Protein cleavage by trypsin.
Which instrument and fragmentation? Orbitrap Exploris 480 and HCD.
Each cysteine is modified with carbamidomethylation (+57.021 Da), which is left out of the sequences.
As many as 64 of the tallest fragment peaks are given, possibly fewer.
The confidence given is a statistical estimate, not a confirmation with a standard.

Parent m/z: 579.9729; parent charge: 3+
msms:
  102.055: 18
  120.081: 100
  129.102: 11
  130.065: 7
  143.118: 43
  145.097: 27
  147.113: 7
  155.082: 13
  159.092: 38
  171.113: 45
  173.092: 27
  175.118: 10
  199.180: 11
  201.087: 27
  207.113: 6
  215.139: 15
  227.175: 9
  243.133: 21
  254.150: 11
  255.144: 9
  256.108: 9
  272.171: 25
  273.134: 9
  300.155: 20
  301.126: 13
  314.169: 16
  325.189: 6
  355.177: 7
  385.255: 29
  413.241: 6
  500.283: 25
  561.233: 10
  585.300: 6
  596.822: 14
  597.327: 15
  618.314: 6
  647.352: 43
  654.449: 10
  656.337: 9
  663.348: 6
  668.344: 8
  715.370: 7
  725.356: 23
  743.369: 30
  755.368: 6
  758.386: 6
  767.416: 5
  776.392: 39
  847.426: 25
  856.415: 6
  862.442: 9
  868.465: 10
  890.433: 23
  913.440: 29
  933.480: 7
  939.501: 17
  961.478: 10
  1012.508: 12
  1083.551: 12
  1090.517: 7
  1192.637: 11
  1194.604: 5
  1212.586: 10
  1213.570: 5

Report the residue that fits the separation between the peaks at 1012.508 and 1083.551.
The gap equals 71.043 and corresponds to alanine (A), which has a residue mass of 71.037.

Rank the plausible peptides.
VAELLEAVGTHLDNEK - high

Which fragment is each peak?
mz,ion
102.055,imm E
129.102,y1-H2O
143.118,a2
147.113,y1
171.113,b2
300.155,b3
413.241,b4
618.314,y5
663.348,y12 2+
755.368,y6
856.415,y7
913.440,y8
1012.508,y9
1083.551,y10
1212.586,y11

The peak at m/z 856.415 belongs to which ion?
What appears at m/z 856.415 is y7, namely the last 7 residues (THLDNEK), charge 1+.

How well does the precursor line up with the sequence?
From the calculated m/z, 579.9721, an error of +1.4 ppm follows.

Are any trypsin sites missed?
The peptide contains none.